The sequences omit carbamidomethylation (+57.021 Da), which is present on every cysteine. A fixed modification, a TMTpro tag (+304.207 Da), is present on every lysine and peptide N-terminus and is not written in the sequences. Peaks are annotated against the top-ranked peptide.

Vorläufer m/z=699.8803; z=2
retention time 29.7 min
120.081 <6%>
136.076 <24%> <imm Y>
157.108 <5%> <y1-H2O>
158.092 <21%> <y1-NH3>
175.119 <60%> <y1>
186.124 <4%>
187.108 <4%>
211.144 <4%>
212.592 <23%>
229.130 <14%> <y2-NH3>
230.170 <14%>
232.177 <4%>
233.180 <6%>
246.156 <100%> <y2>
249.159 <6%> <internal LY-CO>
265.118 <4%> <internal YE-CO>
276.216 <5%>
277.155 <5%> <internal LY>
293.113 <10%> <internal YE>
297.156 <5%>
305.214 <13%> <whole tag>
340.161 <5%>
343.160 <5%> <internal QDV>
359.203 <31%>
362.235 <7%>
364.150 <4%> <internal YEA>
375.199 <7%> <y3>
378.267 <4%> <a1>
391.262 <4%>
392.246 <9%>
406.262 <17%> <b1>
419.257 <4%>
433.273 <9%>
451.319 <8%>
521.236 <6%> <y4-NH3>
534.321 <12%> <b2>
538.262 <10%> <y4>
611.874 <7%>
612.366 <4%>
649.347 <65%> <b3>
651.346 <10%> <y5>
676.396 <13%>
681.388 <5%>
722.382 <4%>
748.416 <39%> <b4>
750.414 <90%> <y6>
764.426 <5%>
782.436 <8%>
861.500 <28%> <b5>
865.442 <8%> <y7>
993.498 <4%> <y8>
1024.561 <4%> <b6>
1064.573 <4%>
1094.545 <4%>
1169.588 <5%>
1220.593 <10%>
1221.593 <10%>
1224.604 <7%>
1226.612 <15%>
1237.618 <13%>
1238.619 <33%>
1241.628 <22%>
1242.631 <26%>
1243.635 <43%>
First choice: TQDVLYEAR - 99%
Modifications: only the fixed ones; Chemical formula: C55[13C]7H100N14[15N]2O20; Bond coverage: 8 of 8; Precursor neutral mass: 1397.746 Da; Stretches of unproven order: none

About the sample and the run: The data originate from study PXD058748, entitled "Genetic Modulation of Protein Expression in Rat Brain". This sample is of Rattus norvegicus origin. Peptides were generated by digestion with trypsin. Fragmentation: HCD; instrument: Orbitrap Fusion.